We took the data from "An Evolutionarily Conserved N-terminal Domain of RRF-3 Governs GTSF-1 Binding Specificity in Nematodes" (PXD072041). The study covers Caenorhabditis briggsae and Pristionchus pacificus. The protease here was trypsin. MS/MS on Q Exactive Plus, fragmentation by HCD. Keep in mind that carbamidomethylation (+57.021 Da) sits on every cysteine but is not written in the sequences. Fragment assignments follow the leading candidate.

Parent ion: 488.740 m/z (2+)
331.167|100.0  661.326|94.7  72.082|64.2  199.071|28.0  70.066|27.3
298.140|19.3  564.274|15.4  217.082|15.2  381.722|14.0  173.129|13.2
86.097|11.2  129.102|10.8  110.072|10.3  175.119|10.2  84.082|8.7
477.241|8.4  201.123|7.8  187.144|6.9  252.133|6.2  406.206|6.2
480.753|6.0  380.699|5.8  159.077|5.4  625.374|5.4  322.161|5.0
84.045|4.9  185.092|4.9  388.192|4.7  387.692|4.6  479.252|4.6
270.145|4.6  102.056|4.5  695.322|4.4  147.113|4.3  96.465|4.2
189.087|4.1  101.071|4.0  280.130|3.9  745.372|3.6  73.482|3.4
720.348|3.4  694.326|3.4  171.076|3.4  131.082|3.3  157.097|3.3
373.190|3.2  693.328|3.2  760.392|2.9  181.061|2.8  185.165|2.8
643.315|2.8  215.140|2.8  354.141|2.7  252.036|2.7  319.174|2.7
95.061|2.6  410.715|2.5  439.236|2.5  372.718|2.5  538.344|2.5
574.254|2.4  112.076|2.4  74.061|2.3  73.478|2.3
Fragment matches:
m/z 175.119: y1
m/z 319.174: y3
m/z 406.206: y4
m/z 477.241: y5
m/z 564.274: y6
m/z 661.326: y7
m/z 331.167: y7^2+
m/z 760.392: y8
m/z 380.699: y8^2+
m/z 217.082: b2
m/z 388.192: y4-18
m/z 643.315: y7-18
m/z 322.161: y7-18^2+
m/z 199.071: b2-18
m/z 298.140: b3-18
m/z 102.056: a1
m/z 189.087: a2
m/z 131.082: SA-28 internal
m/z 157.097: PS-28 internal
m/z 159.077: SA internal
m/z 185.092: PS internal
m/z 70.066: immonium P
m/z 72.082: immonium V
m/z 84.045: immonium E-18
Proposed sequence: ESVPSASGSR (very high)
Molecular formula: C38H65N13O17 | Monoisotopic mass: 975.4621 Da | Explained intensity: 69% | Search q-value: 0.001 | Source protein: IF rod domain-containing protein (WBGene00281434, A0A2A6B335) | Position in protein: 77-86 | Organism: Pristionchus pacificus | Residues the ladder does not order: E1-S2, G8-S9